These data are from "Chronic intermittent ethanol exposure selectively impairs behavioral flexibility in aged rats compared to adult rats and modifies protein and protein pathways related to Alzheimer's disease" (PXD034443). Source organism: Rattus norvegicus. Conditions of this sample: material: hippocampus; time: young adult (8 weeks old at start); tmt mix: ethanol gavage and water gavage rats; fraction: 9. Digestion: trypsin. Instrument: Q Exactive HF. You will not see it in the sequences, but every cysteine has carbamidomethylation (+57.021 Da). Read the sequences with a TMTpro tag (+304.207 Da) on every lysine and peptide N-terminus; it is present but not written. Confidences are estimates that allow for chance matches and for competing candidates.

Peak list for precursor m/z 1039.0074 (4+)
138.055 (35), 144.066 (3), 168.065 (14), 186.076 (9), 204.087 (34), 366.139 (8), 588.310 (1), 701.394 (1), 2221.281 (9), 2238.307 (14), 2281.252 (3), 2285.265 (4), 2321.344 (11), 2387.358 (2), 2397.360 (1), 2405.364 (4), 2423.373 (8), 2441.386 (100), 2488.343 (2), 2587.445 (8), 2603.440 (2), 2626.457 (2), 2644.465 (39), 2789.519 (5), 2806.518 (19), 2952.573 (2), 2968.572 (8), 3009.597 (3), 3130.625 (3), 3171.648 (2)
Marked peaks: none
Sequences that fit: no confident match
Neutral mass: 4152.000 Da